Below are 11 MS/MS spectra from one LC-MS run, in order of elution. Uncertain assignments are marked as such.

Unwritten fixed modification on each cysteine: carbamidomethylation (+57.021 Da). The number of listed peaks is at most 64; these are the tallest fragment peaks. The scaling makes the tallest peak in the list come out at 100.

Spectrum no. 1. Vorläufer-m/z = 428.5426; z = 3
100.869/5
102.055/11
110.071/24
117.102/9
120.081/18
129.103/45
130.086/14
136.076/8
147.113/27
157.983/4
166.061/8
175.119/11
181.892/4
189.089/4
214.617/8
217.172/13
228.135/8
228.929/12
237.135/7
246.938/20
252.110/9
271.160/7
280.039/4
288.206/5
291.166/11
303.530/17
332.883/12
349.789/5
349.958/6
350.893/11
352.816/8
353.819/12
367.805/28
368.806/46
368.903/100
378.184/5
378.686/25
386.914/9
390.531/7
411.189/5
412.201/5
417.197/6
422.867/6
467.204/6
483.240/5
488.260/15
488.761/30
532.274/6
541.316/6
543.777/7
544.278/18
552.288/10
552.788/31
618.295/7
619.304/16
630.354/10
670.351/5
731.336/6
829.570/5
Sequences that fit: {"NHNTFEIHGSK": "fairly confident"}
Modifications: none
Precursor error: +0.4 ppm
Cleavages seen: 8 of 10
Residues the ladder does not order: N3-T4, G9-S10
Matched peaks: 129.103 [y1-H2O] | 147.113 [y1] | 110.071 [Imm-H] | 120.081 [Imm-F] | 130.086 [y1-NH3] | 102.055 [Imm-E] | 291.166 [y3] | 252.110 [b2] | 214.617 [y4 2+] | 390.531 [y10 3+] | 271.160 [y5 2+] | 467.204 [b4] | 541.316 [y5] | 422.867 [parent-NH3 3+] | 670.351 [y6]

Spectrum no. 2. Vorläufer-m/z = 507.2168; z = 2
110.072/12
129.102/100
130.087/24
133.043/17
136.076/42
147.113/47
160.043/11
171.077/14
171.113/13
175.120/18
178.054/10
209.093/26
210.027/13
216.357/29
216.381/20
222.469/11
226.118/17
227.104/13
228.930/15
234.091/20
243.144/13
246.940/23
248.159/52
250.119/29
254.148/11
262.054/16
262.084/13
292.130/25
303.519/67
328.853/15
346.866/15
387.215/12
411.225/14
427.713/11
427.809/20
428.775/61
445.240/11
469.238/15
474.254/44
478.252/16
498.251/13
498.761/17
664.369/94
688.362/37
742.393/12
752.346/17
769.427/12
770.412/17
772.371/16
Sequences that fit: {"CTYDPETK": "tentative"}
Matched peaks: 129.102 [y1-H2O] | 248.159 [y2] | 147.113 [y1] | 474.254 [y4] | 136.076 [Imm-Y] | 130.087 [y1-NH3] | 234.091 [a2] | 133.043 [a1] | 752.346 [y6] | 262.084 [b2]

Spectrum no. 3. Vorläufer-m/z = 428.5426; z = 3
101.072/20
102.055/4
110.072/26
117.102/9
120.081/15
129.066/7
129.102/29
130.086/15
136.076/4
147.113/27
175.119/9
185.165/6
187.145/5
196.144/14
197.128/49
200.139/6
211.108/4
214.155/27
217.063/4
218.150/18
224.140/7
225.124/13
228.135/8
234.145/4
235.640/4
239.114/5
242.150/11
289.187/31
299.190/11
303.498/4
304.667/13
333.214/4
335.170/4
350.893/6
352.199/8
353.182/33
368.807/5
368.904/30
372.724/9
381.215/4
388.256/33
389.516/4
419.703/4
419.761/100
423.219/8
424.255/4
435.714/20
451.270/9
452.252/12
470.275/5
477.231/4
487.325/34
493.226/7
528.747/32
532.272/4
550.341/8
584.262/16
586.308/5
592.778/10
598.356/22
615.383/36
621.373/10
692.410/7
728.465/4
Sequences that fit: {"VQADFDNYRR": "fairly confident"}
Modifications: none
Precursor error: +0.4 ppm
Cleavages seen: 6 of 9
Residues the ladder does not order: F5-D6, N7-R9
Matched peaks: 528.747 [y8 2+] | 101.072 [Imm-Q] | 435.714 [y6 2+] | 584.262 [y9-NH3 2+] | 120.081 [Imm-F] | 304.667 [y4 2+] | 592.778 [y9 2+] | 175.119 [y1] | 228.135 [b2] | 493.226 [y7 2+] | 200.139 [a2] | 136.076 [Imm-Y] | 211.108 [b2-NH3]
Another precursor seems to contribute: QIQVVAAK, charge 2, m/z 428.77; its peaks: 147.113 [y1] | 218.150 [y2] | 242.150 [b2] | 289.187 [y3] | 388.256 [y4] | 487.325 [y5] | 615.383 [y6] | 728.465 [y7]

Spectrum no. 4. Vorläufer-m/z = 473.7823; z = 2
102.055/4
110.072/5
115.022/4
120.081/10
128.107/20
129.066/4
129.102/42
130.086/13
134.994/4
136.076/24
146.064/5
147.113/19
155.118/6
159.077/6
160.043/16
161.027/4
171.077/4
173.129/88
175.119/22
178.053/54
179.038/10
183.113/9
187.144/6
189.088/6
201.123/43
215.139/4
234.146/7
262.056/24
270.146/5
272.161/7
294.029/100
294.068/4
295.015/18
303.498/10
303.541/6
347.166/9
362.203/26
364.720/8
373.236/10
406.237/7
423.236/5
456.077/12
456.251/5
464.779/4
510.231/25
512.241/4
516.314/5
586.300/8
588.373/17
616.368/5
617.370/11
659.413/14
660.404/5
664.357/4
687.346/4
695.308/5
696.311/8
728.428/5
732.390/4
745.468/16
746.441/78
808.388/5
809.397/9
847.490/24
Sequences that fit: {"VTSALIGASK": "fairly confident"}
Modifications: none
Precursor error: +0.6 ppm
Cleavages seen: 7 of 9
Residues the ladder does not order: G7-A8
Matched peaks: 173.129 [a2] | 746.441 [y8] | 201.123 [b2] | 129.102 [y1-H2O] | 362.203 [y4] | 847.490 [y9] | 147.113 [y1] | 588.373 [y6] | 659.413 [y7] | 130.086 [y1-NH3] | 183.113 [b2-H2O] | 364.720 [y8-H2O 2+] | 272.161 [SAL internal] | 234.146 [y2] | 270.146 [b3-H2O] | 728.428 [y8-H2O] | 464.779 [parent-H2O 2+]

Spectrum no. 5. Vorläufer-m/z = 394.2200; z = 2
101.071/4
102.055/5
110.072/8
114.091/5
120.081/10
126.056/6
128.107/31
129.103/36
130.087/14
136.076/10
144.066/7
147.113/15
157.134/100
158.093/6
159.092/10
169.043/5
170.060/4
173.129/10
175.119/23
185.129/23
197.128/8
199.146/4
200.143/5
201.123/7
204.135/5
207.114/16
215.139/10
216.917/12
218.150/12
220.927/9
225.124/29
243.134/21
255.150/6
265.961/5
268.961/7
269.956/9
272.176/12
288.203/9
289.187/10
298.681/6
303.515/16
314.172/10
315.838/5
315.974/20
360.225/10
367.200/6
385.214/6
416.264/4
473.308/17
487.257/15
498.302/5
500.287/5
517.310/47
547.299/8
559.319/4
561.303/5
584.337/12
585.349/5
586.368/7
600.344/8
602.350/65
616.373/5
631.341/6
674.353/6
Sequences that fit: {"LAENAAAK": "fairly confident"}
Modifications: none
Precursor error: +2.4 ppm
Cleavages seen: 7 of 7
Residues the ladder does not order: none
Matched peaks: 157.134 [a2] | 129.103 [y1-H2O] | 185.129 [b2] | 147.113 [y1] | 130.087 [y1-NH3] | 218.150 [y2] | 360.225 [y4] | 289.187 [y3] | 314.172 [b3] | 201.123 [y2-NH3] | 385.214 [parent-H2O 2+] | 674.353 [y7] | 102.055 [Imm-E]

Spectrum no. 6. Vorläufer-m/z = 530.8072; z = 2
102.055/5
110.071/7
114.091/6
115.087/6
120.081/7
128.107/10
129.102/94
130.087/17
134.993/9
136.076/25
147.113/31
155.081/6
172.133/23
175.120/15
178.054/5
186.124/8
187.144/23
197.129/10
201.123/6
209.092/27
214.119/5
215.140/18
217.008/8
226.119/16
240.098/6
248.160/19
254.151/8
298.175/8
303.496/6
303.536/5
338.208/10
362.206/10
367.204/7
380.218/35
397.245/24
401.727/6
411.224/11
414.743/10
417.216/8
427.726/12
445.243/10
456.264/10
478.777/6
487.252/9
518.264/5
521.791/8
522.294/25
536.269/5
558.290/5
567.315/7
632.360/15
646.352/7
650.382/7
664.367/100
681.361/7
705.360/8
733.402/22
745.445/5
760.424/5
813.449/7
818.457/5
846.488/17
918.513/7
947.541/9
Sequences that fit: unassigned

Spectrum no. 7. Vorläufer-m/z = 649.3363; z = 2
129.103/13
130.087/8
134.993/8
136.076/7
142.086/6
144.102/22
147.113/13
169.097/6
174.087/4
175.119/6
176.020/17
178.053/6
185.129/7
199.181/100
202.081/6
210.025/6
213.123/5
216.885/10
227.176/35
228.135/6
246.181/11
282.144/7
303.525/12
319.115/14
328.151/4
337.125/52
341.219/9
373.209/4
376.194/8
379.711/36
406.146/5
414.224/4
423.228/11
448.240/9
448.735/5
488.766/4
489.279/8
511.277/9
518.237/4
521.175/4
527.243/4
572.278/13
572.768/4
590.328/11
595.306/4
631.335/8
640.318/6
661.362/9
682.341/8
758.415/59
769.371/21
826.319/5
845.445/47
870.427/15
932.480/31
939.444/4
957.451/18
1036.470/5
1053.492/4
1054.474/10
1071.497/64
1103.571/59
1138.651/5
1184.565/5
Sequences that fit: {"LVNTTSSFSDVK": "fairly confident"}
Modifications: none
Precursor error: +1.5 ppm
Cleavages seen: 7 of 11
Residues the ladder does not order: L1-T4, S9-D10
Matched peaks: 769.371 [y7] | 870.427 [y8] | 129.103 [y1-H2O] | 147.113 [y1] | 246.181 [y2] | 448.240 [y4] | 130.087 [y1-NH3] | 682.341 [y6] | 595.306 [y5]

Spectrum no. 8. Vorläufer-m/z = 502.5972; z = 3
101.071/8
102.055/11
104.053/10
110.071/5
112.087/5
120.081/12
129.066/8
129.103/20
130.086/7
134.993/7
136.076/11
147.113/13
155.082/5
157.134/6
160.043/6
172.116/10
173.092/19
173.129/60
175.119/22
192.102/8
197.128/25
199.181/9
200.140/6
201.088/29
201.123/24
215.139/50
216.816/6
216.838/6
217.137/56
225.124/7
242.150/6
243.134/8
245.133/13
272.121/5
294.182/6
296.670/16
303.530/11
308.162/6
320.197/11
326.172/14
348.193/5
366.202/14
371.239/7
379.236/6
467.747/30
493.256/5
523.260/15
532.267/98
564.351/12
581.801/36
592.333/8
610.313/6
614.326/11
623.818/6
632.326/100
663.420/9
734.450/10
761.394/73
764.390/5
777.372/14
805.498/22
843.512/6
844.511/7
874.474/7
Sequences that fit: {"EITVENIDNFRR": "fairly confident"}
Modifications: none
Precursor error: +4.2 ppm
Cleavages seen: 6 of 11
Residues the ladder does not order: E1-I2, N6-D8, N9-R11
Matched peaks: 632.326 [y10 2+] | 532.267 [y8 2+] | 173.129 [TV-CO internal] | 215.139 [a2] | 581.801 [y9 2+] | 467.747 [y7 2+] | 201.123 [TV internal] | 175.119 [y1] | 296.670 [y4 2+] | 523.260 [y8-H2O 2+] | 326.172 [b3-H2O] | 120.081 [Imm-F] | 102.055 [a1] | 592.333 [y4] | 243.134 [b2] | 225.124 [b2-H2O] | 623.818 [y10-NH3 2+] | 112.087 [Imm-R-NH3]

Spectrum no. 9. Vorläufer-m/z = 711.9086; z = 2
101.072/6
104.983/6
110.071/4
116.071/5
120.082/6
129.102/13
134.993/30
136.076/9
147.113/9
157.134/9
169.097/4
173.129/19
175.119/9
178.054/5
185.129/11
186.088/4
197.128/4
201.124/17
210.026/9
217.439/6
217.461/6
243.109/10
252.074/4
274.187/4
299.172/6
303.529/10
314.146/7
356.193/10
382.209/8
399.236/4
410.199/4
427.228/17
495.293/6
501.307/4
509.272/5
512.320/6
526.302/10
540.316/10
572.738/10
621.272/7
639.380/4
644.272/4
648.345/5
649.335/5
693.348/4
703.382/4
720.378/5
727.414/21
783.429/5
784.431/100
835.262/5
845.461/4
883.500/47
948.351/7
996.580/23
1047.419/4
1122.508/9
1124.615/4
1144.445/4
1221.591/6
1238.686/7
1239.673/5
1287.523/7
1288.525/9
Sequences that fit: {"LQNALTFLFTVR": "tentative"}
Matched peaks: 883.500 [y7] | 996.580 [y8] | 427.228 [b4] | 356.193 [b3] | 540.316 [b5] | 175.119 [y1] | 314.146 [QNA internal] | 101.072 [Imm-Q] | 512.320 [a5] | 120.082 [Imm-F] | 299.172 [NAL internal] | 509.272 [TFLF internal] | 410.199 [b4-NH3] | 703.382 [parent-NH3 2+] | 274.187 [y2] | 399.236 [a4]

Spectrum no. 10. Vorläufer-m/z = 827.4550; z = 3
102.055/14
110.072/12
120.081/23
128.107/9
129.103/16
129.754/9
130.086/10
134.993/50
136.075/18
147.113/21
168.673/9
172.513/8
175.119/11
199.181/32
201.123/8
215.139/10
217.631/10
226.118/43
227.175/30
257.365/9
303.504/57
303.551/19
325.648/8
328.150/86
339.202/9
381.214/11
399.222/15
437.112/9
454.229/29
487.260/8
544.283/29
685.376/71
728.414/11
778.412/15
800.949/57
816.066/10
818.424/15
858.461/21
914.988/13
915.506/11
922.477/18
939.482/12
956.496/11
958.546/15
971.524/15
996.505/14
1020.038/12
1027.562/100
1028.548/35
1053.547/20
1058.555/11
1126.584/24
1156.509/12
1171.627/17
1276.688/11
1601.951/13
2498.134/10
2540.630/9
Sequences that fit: no confident match

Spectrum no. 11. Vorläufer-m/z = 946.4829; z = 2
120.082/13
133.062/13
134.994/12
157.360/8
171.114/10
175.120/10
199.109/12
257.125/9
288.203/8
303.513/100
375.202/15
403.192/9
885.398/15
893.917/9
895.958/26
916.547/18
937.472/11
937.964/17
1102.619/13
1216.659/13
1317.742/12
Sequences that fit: {"TPGFGDTNWSDVITILR": "confident"}
Modifications: none
Precursor error: +1.9 ppm
Cleavages seen: 9 of 16
Residues the ladder does not order: G3-F4, G5-D6, S10-I15
Matched peaks: 895.958 [y16 2+] | 916.547 [y8] | 937.964 [parent-NH3 2+] | 375.202 [a4] | 120.082 [Imm-F] | 1102.619 [y9] | 1216.659 [y10] | 199.109 [b2] | 1317.742 [y11] | 937.472 [parent-H2O 2+] | 175.120 [y1] | 171.114 [a2] | 403.192 [b4] | 288.203 [y2]

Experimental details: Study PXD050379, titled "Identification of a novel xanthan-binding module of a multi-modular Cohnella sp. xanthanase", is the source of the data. The sample originates from Cohnella sp. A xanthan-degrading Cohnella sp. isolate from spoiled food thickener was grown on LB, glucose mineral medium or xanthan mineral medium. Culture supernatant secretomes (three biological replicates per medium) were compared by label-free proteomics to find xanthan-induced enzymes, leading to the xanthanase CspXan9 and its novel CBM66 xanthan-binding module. Recorded for this sample: strain: 56 VKM B-36720; genome: JAZDQE000000000; material: culture supernatant (secretome); extract: in-gel tryptic digest. For digestion, trypsin was used. The instrument was Q Exactive HF, and the fragmentation method was HCD.